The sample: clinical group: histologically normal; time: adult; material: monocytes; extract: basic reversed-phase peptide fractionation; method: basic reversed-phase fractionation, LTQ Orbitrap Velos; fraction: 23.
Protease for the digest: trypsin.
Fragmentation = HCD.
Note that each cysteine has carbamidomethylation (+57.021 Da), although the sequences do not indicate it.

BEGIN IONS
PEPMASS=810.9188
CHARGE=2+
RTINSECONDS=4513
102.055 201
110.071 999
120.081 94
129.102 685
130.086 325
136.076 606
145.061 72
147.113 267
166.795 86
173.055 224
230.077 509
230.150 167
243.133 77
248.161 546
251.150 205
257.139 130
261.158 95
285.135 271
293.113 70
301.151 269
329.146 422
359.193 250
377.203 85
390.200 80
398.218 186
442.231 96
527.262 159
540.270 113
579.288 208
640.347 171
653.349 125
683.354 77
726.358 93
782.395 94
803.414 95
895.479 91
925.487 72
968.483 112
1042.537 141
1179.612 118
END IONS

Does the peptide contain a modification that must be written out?
Yes. Present: carbamylation on the N-terminus.

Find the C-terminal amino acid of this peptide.
It is lysine (K).

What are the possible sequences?
(carb)-EGVIHFLELYETK
Certainty: 0.99
Lower-ranked matches: none close

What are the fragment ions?
102.055 = immonium E, 110.071 = immonium H, 120.081 = immonium F, 129.102 = y1-18, 130.086 = y1-17, 136.076 = immonium Y, 145.061 = a1, 147.113 = y1, 173.055 = b1, 230.077 = b2, 230.150 = y2-18, 243.133 = int(LE), 248.161 = y2, 251.150 = int(IH), 257.139 = int(HF-28), 261.158 = int(FL), 285.135 = int(HF), 293.113 = int(YE), 301.151 = a3, 329.146 = b3, 359.193 = y3-18, 377.203 = y3, 390.200 = int(FLE), 398.218 = int(IHF), 442.231 = b4, 527.262 = int(HFLE), 540.270 = y4, 579.288 = b5, 653.349 = y5, 726.358 = b6, 782.395 = y6, 895.479 = y7, 968.483 = b8, 1042.537 = y8, 1179.612 = y9

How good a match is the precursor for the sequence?
theoretical_mz=810.9170; error=+2.2 ppm.

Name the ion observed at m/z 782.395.
The signal at m/z 782.395 corresponds to y6, namely the last 6 residues (ELYETK), charge 1+.